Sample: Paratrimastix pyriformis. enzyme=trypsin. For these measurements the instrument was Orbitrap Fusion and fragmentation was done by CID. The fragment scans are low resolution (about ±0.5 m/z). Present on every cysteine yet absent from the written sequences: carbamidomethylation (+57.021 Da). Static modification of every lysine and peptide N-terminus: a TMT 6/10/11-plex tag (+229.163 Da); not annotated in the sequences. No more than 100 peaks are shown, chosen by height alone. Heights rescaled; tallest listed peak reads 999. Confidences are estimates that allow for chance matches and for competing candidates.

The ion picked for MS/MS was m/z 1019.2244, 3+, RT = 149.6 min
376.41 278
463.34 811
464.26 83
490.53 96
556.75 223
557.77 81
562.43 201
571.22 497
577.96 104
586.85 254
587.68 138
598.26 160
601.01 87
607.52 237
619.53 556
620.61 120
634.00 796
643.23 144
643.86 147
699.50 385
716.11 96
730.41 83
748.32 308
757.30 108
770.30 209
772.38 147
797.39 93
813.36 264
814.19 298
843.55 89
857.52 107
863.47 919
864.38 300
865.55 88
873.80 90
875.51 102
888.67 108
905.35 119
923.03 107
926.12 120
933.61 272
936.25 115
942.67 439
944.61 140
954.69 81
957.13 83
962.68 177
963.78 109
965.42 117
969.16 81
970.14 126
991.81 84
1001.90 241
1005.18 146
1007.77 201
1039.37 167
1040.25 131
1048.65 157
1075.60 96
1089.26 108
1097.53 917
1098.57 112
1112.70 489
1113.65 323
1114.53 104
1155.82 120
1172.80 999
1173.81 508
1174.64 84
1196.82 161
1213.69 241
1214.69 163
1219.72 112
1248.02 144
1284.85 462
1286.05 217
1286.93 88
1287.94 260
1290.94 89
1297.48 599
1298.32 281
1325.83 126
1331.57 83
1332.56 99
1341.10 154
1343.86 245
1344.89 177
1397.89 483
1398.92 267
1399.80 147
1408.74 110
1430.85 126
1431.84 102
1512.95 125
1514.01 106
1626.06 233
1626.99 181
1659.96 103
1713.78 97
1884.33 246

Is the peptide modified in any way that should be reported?
No, none to report.

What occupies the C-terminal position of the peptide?
Lysine (K).

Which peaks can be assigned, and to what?
376.41 -> y1, 463.34 -> y2, 464.26 -> y2 isotope, 562.43 -> y3, 571.22 -> b3, 619.53 -> y4, 620.61 -> y4 isotope, 699.50 -> b11^2+, 716.11 -> y12^2+, 748.32 -> y5 or b12-18^2+, 757.30 -> b12^2+, 772.38 -> y13^2+, 863.47 -> y6, 864.38 -> y6 isotope, 942.67 -> b16^2+, 944.61 -> y7-18, 962.68 -> y7, 963.78 -> y7 isotope, 1075.60 -> y8, 1097.53 -> b19^2+, 1112.70 -> b8, 1113.65 -> b8 isotope, 1155.82 -> y9-17, 1172.80 -> y9, 1173.81 -> y9 isotope, 1196.82 -> b9-17, 1213.69 -> b9, 1214.69 -> b9 isotope, 1248.02 -> b22^2+, 1284.85 -> b10, 1286.05 -> b10 isotope, 1297.48 -> b23^2+, 1325.83 -> y11-18, 1341.10 -> b24^2+, 1343.86 -> y11, 1344.89 -> y11 isotope, 1397.89 -> b11, 1398.92 -> b11 isotope, 1430.85 -> y12, 1431.84 -> y12 isotope, 1512.95 -> b12, 1514.01 -> b12 isotope, 1626.06 -> b13, 1626.99 -> b13 isotope

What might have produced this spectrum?
1. DLIAQDQVTALDLSGNPLVDEGVSK - 0.99

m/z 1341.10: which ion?
For m/z 1341.10, the assignment is b24^2+: the first 24 residues (DLIAQDQVTALDLSGNPLVDEGVS), charge 2+.